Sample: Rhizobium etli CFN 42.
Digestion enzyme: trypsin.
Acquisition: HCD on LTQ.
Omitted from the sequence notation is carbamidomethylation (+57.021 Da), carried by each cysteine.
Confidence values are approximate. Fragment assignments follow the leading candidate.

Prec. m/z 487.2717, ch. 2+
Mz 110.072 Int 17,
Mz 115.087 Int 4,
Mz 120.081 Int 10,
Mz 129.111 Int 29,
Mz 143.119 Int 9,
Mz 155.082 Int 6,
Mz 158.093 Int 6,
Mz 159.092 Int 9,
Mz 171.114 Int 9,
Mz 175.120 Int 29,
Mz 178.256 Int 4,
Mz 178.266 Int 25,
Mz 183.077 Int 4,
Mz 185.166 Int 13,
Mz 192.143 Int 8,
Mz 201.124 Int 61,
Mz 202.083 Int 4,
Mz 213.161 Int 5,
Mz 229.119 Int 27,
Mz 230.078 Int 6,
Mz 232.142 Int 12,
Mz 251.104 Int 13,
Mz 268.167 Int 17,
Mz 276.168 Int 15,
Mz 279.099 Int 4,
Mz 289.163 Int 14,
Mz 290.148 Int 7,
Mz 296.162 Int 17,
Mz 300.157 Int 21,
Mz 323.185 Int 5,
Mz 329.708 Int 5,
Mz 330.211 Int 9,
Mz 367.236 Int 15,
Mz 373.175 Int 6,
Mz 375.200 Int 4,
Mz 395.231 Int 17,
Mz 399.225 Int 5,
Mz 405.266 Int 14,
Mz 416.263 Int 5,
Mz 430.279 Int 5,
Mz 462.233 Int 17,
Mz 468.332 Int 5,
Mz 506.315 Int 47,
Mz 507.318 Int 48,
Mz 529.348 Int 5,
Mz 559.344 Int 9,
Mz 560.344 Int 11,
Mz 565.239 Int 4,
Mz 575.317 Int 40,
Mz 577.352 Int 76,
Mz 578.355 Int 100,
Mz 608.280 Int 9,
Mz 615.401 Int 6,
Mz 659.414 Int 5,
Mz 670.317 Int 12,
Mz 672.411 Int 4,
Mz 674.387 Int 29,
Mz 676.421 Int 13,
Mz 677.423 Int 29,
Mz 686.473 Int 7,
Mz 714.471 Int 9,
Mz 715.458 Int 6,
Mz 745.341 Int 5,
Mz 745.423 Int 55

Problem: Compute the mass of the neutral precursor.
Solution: A neutral mass of 972.529 Da follows from (m/z − 1.00728) × 2.

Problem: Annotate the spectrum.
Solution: 158.093 (y1-NH3); 175.120 (y1); 201.124 (a2); 229.119 (b2); 300.157 (b3); 375.200 (y3); 399.225 (b4); 462.233 (y4); 575.317 (y5); 674.387 (y6); 745.423 (y7)

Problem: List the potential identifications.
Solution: DIAVLSAER, secure

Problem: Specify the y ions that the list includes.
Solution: y1, y3, y4, y5, y6 and y7.

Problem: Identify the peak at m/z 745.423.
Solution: The identity of the m/z 745.423 peak is y7: the last 7 residues (AVLSAER), charge 1+.

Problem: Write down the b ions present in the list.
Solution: b2, b3 and b4.

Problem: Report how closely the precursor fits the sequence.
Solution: The m/z should be 487.2693 in theory, so the error is +5.0 ppm.